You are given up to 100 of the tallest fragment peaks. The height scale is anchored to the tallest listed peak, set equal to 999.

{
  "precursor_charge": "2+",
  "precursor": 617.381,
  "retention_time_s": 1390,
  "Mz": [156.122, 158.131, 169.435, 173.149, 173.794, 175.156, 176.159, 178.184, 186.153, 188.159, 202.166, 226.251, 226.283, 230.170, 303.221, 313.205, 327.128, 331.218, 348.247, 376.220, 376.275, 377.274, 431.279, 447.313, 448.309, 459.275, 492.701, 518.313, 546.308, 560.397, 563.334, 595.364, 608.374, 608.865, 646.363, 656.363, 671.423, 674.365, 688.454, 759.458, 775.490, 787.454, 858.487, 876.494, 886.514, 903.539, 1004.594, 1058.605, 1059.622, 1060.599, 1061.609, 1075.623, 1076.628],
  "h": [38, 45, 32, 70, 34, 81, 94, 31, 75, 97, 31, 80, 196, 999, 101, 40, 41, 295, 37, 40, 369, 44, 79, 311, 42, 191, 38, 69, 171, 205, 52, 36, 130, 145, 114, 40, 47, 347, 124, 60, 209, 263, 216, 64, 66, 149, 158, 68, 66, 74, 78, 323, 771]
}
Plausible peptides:
1) [TMT6plex]-TQSQLAK[TMT6plex] (secure)
Modifications: a TMT 6/10/11-plex tag on the N-terminus and a TMT 6/10/11-plex tag on K7
Formula: C48[13C]8H98N12[15N]2O16
Matched intensity: 61%
Organism: Homo sapiens
Precursor neutral mass: 1232.747 Da
Explained peaks: cleaved tag at 230.170 | y1 at 376.275 | b4 at 674.365 | y2 at 447.313 | b1 at 331.218 | b5 at 787.454 | b6 at 858.487 | y5 at 775.490 | y3 at 560.397 | b2 at 459.275 | b3 at 546.308 | y6 at 903.539 | parent-NH3(2+) at 608.865 | parent-H2O(2+) at 608.374 | y4 at 688.454 | a1 at 303.221 | a2 at 431.279 | a3 at 518.313 | y6-NH3 at 886.514 | a5 at 759.458 | y4-NH3 at 671.423 | b4-H2O at 656.363

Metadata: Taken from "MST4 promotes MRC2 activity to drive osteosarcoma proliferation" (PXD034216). The material is from Homo sapiens. Sample conditions: strain: SaOS-2; material: osteosarcoma cells; tmt mix: MST4 overexpression and empty vector control, three replicates each. Enzymatic digestion was performed using trypsin. The instrument in this experiment was Orbitrap Fusion; ions were fragmented by HCD.